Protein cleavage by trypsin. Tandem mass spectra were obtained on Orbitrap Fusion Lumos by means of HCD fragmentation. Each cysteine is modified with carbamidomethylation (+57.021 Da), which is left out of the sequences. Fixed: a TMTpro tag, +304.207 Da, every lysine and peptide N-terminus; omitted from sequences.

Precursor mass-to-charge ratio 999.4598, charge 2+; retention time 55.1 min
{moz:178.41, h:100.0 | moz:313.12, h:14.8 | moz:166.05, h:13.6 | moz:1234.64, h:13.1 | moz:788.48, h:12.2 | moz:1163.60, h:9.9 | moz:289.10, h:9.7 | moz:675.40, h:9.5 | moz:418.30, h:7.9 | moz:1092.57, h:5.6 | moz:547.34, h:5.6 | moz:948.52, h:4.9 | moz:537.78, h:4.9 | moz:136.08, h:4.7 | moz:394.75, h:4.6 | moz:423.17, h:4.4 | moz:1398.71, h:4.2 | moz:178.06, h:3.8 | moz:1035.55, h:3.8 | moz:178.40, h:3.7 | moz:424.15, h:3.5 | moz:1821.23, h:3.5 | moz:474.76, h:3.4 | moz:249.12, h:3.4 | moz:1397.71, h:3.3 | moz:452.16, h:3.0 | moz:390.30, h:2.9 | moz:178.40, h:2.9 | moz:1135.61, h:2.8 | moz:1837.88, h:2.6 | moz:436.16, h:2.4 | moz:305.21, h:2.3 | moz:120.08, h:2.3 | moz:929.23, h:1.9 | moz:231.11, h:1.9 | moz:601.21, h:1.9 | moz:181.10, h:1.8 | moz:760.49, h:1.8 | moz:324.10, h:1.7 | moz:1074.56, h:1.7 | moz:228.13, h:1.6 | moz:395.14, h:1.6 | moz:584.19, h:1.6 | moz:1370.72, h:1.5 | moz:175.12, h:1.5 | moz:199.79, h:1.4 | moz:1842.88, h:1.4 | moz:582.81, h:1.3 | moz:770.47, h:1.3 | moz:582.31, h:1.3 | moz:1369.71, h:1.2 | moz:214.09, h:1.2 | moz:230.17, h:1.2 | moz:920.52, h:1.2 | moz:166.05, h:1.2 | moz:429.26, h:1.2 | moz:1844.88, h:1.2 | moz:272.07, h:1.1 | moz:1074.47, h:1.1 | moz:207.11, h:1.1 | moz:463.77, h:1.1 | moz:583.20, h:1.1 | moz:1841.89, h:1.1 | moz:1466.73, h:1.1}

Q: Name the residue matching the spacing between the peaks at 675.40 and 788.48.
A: gap=113.08; residue=leucine or isoleucine (L/I); residue mass=113.08

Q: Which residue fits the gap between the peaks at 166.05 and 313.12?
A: Difference 147.07, in line with phenylalanine (F) (residue mass 147.07).

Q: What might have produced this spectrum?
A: IEQLCSGAAYCQFM[Oxidation]
Estimated confidence: 0.99

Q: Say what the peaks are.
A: y1 (166.05) | y2 (313.12) | y4 (601.21) | b1 (418.30) | b2 (547.34) | b3 (675.40) | b4 (788.48) | b5 (948.52) | b6 (1035.55) | b7 (1092.57) | b8 (1163.60) | b9 (1234.64) | b10 (1397.71) | y2-CH4SO (249.12) | y3-H2O (423.17) | y3-NH3 (424.15) | y4-H2O (583.20) | y4-NH3 (584.19) | b4-H2O (770.47) | b7-H2O (1074.56) | a1 (390.30) | a4 (760.49) | a5 (920.52) | a8 (1135.61) | a10 (1369.71) | internal AYC (395.14) | internal CQF (436.16) | internal YCQ (452.16) | Imm-F (120.08) | Imm-Y (136.08) | whole tag (305.21) | a10 iso1 (1370.72) | b10 iso1 (1398.71)